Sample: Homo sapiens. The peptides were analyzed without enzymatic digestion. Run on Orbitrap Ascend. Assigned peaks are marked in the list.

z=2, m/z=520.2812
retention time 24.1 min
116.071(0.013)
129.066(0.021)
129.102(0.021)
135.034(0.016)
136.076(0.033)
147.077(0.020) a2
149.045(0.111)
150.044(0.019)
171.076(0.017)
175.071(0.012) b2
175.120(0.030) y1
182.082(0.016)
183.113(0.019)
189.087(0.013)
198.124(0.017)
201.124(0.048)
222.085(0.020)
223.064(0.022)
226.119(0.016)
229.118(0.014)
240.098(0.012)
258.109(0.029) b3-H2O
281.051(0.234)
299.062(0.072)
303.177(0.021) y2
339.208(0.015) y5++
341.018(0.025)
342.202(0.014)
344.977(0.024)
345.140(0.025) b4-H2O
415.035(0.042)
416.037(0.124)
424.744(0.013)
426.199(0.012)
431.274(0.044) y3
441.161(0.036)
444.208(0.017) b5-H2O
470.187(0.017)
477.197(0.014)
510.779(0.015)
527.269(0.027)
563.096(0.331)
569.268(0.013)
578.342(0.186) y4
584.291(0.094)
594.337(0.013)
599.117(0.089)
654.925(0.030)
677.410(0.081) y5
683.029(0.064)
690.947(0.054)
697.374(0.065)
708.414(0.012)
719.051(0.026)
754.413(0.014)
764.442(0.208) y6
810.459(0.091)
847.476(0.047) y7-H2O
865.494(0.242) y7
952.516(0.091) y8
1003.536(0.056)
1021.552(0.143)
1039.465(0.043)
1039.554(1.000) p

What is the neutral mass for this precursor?
1038.548 Da; that is (m/z − 1.00728) times 2.

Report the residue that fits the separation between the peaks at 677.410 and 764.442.
The step is 87.032; serine (S) has residue mass 87.032 and matches it.

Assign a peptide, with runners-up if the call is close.
SSTSVFKQR (prob. 99%)

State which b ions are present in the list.
b2.

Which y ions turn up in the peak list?
y1, y2, y3, y4, y5, y6, y7 and y8.

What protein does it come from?
Protein Niban 2 (NIBAN2, Q96TA1), residues 424 to 432.

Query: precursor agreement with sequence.
From the calculated m/z, 520.2802, an error of +2.0 ppm follows.